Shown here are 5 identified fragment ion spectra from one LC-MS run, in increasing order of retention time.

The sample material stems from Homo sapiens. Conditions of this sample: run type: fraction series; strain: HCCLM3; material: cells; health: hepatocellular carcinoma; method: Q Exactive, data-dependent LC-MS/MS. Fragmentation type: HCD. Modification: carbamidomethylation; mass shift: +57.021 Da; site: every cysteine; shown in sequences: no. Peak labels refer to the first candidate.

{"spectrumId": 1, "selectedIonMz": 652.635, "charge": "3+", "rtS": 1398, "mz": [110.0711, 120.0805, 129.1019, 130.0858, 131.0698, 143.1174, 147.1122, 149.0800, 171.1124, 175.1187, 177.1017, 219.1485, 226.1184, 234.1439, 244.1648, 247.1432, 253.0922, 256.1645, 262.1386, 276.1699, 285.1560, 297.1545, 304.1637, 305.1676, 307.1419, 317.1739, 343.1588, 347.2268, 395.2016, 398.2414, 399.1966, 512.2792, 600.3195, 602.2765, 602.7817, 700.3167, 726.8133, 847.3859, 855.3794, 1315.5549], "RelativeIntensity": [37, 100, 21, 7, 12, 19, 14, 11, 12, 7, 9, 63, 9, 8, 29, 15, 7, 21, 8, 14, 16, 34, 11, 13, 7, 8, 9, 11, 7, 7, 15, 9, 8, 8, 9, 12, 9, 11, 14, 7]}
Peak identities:
Imm-H 110.07
Imm-F 120.08
y_1-H2O 129.10
y_1-NH3 130.09
y_1 147.11
a_2 219.15
b_2 247.14
internal-HD 253.09
y_2 262.14
internal-TGVH 395.20
y_3 399.20
y_4 512.28
y_12 2+ 726.81
y_15 2+ 855.38
y_11 1315.55
Proposed peptide: FVTGVHEEATEEDIHDK
Certainty: 90%

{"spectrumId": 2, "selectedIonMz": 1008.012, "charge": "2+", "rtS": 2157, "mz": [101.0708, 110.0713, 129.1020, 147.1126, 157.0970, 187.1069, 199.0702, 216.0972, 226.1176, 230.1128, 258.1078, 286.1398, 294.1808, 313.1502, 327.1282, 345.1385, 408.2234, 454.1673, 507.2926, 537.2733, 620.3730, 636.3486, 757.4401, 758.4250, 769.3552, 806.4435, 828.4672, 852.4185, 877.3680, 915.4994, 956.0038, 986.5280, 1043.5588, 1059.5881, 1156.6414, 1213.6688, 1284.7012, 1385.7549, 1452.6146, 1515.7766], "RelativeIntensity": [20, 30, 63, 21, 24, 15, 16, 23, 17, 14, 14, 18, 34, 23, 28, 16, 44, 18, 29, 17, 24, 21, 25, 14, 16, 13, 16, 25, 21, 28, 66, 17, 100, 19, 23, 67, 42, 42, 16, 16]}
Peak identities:
Imm-Q 101.07
Imm-H 110.07
y_1-H2O 129.10
y_1 147.11
internal-VS 187.11
internal-SQ 216.10
internal-TAG 230.11
internal-QE 258.11
b_3 286.14
y_2 294.18
internal-SQE-H2O 327.13
internal-SQE 345.14
y_3 408.22
y_4 507.29
y_5 620.37
y_6 757.44
y_7 828.47
b_18-H2O 2+ 852.42
y_8 915.50
y_9 986.53
y_10 1043.56
y_11 1156.64
y_12 1213.67
y_13 1284.70
y_14 1385.75
Proposed peptide: [+42.0106]-GVSSQETAGIGASAHLVNFK
Certainty: 99%

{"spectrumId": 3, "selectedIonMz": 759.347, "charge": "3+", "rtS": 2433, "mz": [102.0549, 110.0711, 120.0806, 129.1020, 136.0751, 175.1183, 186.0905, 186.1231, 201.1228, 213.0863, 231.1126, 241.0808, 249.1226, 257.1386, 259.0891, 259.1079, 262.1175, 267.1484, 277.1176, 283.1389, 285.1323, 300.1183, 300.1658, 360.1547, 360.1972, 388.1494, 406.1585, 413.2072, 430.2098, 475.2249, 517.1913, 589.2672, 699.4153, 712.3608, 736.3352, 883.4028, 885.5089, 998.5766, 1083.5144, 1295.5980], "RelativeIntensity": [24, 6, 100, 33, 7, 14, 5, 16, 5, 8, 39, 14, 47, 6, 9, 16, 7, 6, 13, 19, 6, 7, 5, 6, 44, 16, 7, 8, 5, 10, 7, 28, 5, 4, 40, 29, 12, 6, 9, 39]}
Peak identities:
a_1 102.05
Imm-F 120.08
y_1 175.12
internal-GK 186.12
internal-SL 201.12
internal-PD 213.09
a_2 249.12
b_2-H2O 259.11
internal-FN 262.12
b_2 277.12
internal-PDS 300.12
internal-NGK 300.17
y_6-NH3 2+ 360.15
y_3 360.20
b_3-H2O 388.15
b_3 406.16
y_4 475.22
b_4-H2O 517.19
y_5 589.27
y_6 736.34
y_7 883.40
y_9 1083.51
y_11 1295.60
Proposed peptide: EFEEFNGKPDSLFFNDGQR
Certainty: 99%

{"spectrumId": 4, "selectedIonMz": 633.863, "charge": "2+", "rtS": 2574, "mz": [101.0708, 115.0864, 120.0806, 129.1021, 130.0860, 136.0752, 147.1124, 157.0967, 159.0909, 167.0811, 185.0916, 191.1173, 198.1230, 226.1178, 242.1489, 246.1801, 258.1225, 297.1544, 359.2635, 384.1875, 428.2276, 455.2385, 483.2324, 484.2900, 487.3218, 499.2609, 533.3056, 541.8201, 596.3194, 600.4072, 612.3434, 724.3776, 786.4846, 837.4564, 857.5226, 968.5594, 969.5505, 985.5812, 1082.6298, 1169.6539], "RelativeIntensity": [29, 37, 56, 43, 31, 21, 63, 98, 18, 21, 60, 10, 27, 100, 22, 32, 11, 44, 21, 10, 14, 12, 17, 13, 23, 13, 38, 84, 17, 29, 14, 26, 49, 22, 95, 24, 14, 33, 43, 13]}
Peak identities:
Imm-Q 101.07
y_1-H2O 129.10
y_1-NH3 130.09
y_1 147.11
a_2 157.10
Imm-W 159.09
b_2-H2O 167.08
b_2 185.09
internal-PQ-CO 198.12
internal-PQ 226.12
internal-LQ 242.15
y_2 246.18
internal-AW 258.12
internal-PQA 297.15
y_3 359.26
internal-SPQA 384.19
internal-WLQ 428.23
internal-PQAW 483.23
y_4 487.32
internal-QAWL 499.26
y_9-NH3 2+ 533.31
y_9 2+ 541.82
internal-PQAWL 596.32
y_5 600.41
internal-PQAWLQ 724.38
y_6 786.48
y_7 857.52
y_8-NH3 968.56
y_8 985.58
y_9 1082.63
y_10 1169.65
Proposed peptide: PSPQAWLQLVK
Certainty: 99%

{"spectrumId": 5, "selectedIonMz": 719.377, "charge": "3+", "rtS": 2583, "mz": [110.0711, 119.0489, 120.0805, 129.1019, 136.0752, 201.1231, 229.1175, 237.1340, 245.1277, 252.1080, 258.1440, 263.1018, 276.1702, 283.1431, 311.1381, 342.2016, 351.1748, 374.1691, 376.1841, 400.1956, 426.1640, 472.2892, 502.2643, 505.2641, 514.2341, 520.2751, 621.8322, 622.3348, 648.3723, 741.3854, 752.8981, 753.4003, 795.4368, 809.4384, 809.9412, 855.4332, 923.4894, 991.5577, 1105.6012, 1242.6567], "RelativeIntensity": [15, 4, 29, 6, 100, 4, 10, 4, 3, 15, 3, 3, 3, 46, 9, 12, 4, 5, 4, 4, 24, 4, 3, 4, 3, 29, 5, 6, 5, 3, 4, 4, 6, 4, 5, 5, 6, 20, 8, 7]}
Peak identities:
Imm-H 110.07
Imm-F 120.08
y_1-H2O 129.10
Imm-Y 136.08
internal-DL-CO 201.12
internal-DL 229.12
internal-VH 237.13
internal-PF 245.13
internal-HN 252.11
y_2-H2O 258.14
internal-FD 263.10
internal-FK 276.17
a_2 283.14
b_2 311.14
internal-DLI 342.20
internal-VHN 351.17
internal-PFE 374.17
internal-FDL 376.18
internal-YVH 400.20
b_3 426.16
internal-PVFK 472.29
y_4-H2O 502.26
internal-DLIY 505.26
y_4 520.28
y_10 2+ 621.83
y_10 2+ isotope 622.33
y_5 648.37
y_12 2+ 752.90
y_12 2+ isotope 753.40
y_6 795.44
y_13 2+ 809.44
y_13 2+ isotope 809.94
y_15 2+ 923.49
y_8 991.56
y_9 1105.60
y_10 1242.66
Proposed peptide: YFDLIYVHNPVFKPFEK
Certainty: 99%